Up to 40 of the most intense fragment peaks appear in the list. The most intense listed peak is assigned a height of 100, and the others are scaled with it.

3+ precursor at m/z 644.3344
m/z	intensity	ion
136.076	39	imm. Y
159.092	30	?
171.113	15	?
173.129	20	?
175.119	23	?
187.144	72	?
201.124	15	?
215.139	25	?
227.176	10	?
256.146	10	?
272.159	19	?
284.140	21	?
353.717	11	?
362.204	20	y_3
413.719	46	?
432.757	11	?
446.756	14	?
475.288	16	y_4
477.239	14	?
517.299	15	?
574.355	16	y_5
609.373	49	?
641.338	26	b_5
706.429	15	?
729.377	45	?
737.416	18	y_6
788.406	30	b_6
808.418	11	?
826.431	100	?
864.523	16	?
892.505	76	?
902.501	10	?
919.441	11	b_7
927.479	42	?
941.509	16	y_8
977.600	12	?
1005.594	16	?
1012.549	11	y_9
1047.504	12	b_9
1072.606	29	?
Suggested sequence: QRLNEFMAGFYVITNK
Confidence in the match: 0.99
Modifications: none
Elemental formula: C88H135N23O24S
Precursor mass error: +2.2 ppm
Share of listed intensity explained: 21%
Bond coverage: 9 of 15
Organism: Mus musculus
Order taken from the database: Q1-E5, T14-K16
Probably mixed in: IRIPEPWITPPDLQEK/3 at m/z 644.69, with 517.299 -> y_4, 609.373 -> b_5, 706.429 -> b_6, 729.377 -> y_6, 826.431 -> y_7, 892.505 -> b_7, 927.479 -> y_8, 1005.594 -> b_8

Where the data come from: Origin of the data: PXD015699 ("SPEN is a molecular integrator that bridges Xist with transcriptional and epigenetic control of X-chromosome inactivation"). Biological source: Mus musculus. Conditions of this sample: material: nuclear extract; extract: GFP-trap immunoprecipitate. Enzymatic digestion was performed using trypsin. The spectra come from Q Exactive HF-X, and fragmentation was by HCD.